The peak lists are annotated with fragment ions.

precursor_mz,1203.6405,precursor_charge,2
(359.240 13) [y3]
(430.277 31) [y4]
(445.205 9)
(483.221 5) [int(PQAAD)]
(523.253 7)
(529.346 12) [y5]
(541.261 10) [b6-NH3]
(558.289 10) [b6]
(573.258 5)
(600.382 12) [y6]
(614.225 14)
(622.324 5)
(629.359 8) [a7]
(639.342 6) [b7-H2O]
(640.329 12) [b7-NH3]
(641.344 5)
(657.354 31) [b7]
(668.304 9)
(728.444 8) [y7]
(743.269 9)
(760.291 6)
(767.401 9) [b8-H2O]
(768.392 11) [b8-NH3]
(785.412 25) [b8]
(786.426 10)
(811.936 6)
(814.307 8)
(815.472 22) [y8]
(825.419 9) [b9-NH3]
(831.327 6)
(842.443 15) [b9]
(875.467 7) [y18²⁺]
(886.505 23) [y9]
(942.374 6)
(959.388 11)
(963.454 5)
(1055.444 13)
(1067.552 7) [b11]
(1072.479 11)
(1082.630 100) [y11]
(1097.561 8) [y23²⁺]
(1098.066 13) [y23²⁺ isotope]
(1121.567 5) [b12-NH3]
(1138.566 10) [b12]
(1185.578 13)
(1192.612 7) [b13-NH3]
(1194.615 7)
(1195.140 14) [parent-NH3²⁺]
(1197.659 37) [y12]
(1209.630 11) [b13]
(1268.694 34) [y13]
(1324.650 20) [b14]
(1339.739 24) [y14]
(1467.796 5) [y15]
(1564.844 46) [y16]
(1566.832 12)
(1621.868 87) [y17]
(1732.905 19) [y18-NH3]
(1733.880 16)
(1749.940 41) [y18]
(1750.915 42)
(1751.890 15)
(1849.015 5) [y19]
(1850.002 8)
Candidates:
* LVGSSNVQGPQAADPVASQAVAIAR	0.99
Modified residues: none
Chemical formula: C102H172N32O35
Calculated monoisotopic mass: 2405.2663 Da
Mass error: +0.1 ppm
Backbone bonds with an ion: 17 of 24
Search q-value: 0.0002
Species: Myxococcus xanthus
Neutral mass: 2405.266 Da
Residues the ladder does not order: L1-V2, G3-N6, P15-V16, I23-R25

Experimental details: Taxon: Myxococcus xanthus DK 1622. Sample details: strain: DK1622 background; material: cells. The proteins were cleaved with trypsin. Which instrument and fragmentation? Orbitrap Exploris 480 and HCD.